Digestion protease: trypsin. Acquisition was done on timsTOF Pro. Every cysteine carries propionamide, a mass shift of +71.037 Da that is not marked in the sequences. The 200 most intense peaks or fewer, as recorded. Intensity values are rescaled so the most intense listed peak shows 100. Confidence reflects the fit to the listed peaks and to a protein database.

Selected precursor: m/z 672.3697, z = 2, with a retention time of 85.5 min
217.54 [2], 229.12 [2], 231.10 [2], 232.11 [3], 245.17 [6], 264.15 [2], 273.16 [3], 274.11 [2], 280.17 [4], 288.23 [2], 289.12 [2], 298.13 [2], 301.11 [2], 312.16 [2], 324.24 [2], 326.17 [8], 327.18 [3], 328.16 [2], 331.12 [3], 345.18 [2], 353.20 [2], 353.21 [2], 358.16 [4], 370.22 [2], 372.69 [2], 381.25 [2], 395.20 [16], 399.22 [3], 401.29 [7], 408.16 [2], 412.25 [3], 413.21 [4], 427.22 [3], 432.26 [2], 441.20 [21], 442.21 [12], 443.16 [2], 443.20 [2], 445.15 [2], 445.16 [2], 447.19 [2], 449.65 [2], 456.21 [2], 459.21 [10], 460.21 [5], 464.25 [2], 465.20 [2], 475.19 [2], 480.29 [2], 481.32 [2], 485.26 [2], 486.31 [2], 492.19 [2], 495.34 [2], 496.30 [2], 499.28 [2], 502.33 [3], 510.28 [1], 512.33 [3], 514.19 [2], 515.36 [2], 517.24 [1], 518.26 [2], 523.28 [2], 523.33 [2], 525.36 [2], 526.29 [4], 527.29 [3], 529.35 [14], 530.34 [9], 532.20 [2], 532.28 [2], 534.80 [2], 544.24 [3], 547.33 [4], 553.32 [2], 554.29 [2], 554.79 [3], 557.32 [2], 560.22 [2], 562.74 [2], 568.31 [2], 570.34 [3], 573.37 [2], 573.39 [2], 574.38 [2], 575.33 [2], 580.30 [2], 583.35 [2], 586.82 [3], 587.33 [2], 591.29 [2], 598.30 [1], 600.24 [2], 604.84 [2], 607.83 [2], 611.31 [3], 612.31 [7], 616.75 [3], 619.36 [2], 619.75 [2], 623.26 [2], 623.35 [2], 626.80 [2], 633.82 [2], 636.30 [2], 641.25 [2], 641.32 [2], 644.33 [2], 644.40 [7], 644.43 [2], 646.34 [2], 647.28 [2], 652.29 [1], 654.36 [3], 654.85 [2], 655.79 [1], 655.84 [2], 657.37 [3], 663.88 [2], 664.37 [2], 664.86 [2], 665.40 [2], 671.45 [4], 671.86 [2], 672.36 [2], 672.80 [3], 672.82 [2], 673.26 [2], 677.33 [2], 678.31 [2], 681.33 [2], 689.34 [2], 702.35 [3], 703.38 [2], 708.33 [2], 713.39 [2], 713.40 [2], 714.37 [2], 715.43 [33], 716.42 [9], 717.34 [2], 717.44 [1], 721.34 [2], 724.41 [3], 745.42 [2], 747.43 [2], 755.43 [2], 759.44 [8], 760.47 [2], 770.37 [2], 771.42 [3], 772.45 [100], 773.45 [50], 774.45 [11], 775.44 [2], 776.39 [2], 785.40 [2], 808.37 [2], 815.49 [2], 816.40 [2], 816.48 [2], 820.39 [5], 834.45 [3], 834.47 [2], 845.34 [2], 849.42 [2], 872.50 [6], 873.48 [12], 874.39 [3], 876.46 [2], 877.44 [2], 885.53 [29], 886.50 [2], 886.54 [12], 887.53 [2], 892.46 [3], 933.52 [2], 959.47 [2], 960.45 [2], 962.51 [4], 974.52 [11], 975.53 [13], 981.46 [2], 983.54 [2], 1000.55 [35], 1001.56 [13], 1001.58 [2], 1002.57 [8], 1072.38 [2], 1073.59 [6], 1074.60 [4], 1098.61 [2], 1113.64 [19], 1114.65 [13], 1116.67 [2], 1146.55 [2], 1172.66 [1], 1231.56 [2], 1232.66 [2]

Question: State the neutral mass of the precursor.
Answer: By the relation M = (m/z − 1.00728) × 2, M is 1342.725 Da.

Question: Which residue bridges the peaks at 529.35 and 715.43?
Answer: They sit 186.08 apart, and that matches tryptophan (W) (residue mass 186.08).

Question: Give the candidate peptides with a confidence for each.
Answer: ETLDIGWQLLR
Estimated probability: 99%

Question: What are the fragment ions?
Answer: 231.10 = b_2, 326.17 = b_3-H2O, 327.18 = b_3-H2O iso1, 399.22 = internal-LDIG, 401.29 = y_3, 441.20 = b_4-H2O, 459.21 = b_4, 460.21 = b_4 iso1, 529.35 = y_4, 554.29 = b_5-H2O, 557.32 = y_9²⁺, 611.31 = b_6-H2O, 715.43 = y_5, 716.42 = y_5 iso1, 755.43 = y_6-NH3, 772.45 = y_6, 773.45 = y_6 iso1, 774.45 = y_6 iso2, 885.53 = y_7, 886.54 = y_7 iso1, 983.54 = y_8-NH3, 1000.55 = y_8, 1001.56 = y_8 iso1, 1113.64 = y_9, 1114.65 = y_9 iso1

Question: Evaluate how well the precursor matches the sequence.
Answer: The theoretical value, m/z 672.3695, yields a relative error of +0.3 ppm.

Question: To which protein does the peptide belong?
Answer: V-type proton ATPase subunit B, brain isoform (ATP6V1B2, P21281), residues 475 to 485.